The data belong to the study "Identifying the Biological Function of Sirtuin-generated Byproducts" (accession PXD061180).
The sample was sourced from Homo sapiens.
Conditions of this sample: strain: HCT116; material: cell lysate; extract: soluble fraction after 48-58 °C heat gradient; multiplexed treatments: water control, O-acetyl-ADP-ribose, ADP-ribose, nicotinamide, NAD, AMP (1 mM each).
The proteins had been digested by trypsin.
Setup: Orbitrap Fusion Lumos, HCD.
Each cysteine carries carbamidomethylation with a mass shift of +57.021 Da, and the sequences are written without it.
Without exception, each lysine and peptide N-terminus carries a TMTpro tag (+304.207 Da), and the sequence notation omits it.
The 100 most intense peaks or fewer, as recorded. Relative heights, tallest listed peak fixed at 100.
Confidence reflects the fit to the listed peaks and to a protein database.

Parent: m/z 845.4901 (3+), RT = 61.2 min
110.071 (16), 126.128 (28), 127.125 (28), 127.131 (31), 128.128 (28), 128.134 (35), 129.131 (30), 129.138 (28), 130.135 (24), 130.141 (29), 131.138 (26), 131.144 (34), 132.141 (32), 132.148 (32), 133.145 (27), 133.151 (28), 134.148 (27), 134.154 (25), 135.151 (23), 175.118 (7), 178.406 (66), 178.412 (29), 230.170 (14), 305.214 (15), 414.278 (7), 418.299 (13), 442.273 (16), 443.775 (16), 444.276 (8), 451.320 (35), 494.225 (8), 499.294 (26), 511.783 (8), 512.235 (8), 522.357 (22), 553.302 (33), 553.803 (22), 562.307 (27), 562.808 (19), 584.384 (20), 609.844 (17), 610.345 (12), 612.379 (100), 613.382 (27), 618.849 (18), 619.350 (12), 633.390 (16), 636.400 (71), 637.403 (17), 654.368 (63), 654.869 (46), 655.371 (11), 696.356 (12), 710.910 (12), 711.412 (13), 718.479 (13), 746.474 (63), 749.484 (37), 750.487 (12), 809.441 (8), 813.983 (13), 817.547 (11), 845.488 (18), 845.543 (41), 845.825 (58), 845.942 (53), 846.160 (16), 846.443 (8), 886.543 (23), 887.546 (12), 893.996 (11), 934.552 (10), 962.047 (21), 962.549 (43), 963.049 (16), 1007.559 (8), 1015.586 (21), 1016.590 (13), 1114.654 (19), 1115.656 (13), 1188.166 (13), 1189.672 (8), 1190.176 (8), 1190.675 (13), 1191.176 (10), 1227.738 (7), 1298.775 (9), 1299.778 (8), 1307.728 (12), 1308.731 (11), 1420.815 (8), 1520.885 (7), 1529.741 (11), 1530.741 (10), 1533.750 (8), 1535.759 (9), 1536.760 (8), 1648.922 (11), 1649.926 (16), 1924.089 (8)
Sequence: HGLPPSETIAIVEHINAK (99%)
Elemental formula: C102[13C]14H190N26[15N]4O32
Calculated mass: 2533.4514 Da
Mass error: -1.1 ppm
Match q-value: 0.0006
Organism: Homo sapiens
Matched peaks:
- 612.379: b3
- 636.400: y3
- 654.368: b10 2+
- 654.869: b10 2+ 13C
- 962.549: y15 2+ 13C
- 749.484: y4
- 128.134: reporter
- 451.320: y1
- 131.144: reporter
- 553.302: b8-H2O 2+
- 132.148: reporter
- 132.141: reporter
- 127.131: reporter
- 129.131: reporter
- 130.141: reporter
- 126.128: reporter
- 129.138: reporter
- 127.125: reporter
- 133.151: reporter
- 128.128: reporter
- 133.145: reporter
- 134.148: reporter
- 613.382: b3 13C
- 562.307: b8 2+
- 499.294: b2
- 131.138: reporter
- 134.154: reporter
- 130.135: reporter
- 135.151: reporter
- 886.543: y5
- 553.803: b8-H2O 2+ 13C
- 522.357: y2
- 962.047: y15 2+
- 1015.586: y6
- 584.384: a3
- 562.808: b8 2+ 13C
- 1114.654: y7
- 618.849: b9 2+
- 845.488: precursor 3+
- 609.844: b9-H2O 2+
- 637.403: y3 13C
- 443.775: y5 2+
- 110.071: immonium H
- 1649.926: b13 13C
- 442.273: b1
- 963.049: y15 2+ 13C2
- 305.214: tag ion
- 1016.590: y6 13C
- 1115.656: y7 13C
- 711.412: b11 2+ 13C
- 1307.728: b10
- 750.487: y4 13C
- 710.910: b11 2+
- 619.350: b9 2+ 13C
- 887.546: y5 13C
- 610.345: b9-H2O 2+ 13C
- 1648.922: b13
- 1308.731: b10 13C
- 655.371: b10 2+ 13C2
- 1298.775: y9
- 511.783: b7 2+
- 512.235: PPSET internal
- 1299.778: y9 13C
- 1420.815: b11
- 444.276: y5 2+ 13C
- 1227.738: y8
- 414.278: a1